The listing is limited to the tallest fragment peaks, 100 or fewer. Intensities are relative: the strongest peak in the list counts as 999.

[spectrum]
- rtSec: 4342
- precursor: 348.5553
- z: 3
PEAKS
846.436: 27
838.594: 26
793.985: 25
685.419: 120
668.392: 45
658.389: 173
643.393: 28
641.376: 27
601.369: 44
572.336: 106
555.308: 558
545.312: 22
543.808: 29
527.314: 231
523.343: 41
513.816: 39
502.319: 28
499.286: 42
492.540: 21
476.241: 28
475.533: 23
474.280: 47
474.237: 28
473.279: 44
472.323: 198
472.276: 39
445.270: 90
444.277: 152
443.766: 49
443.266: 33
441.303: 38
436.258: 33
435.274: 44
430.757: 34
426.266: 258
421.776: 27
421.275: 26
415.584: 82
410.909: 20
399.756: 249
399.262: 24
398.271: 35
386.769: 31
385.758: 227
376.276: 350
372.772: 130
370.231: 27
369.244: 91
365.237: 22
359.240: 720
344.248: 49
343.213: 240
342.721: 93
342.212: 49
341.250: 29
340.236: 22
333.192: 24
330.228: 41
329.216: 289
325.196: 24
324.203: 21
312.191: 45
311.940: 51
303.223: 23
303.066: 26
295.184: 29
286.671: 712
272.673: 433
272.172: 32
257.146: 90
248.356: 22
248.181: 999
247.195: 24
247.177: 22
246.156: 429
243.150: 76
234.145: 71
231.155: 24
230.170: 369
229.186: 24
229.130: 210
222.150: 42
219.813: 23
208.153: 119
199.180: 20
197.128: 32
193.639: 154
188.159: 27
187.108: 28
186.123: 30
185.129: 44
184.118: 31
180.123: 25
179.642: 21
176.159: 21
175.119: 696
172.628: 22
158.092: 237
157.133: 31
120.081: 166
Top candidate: [TMT6plex]-RGEILAR, probability 99%
Monoisotopic mass: 1042.6450 Da
Mass error: -0.9 ppm
Bond coverage: 6 of 6
Protein's organism: Homo sapiens
Interpreted peaks:
  157.133 internal LA-CO
  158.092 y1-NH3
  175.119 y1
  180.123 y3²⁺
  185.129 internal LA
  193.639 b1²⁺
  222.150 b2²⁺
  229.130 y2-NH3
  230.170 whole tag
  246.156 y2
  286.671 b3²⁺
  342.212 y3-NH3
  343.213 b4²⁺
  359.240 y3
  399.756 b5²⁺
  426.266 b2-NH3
  435.274 b6²⁺
  472.323 y4
  555.308 b3-NH3
  572.336 b3
  601.369 y5
  658.389 y6
  668.392 b4-NH3
  685.419 b4

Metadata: In terms of species, the sample is from Homo sapiens. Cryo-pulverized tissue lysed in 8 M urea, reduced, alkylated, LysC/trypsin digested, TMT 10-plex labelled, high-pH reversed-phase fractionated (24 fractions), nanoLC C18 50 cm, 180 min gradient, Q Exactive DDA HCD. Recorded for this sample: material: lung tissue; clinical group: never-smoker lung adenocarcinoma without EGFR or ALK alteration; extract: tryptic peptides, high-pH reversed-phase fraction, global proteome; fraction: 10. Proteins were subjected to digestion with trypsin. Spectra were recorded on Q Exactive using HCD fragmentation.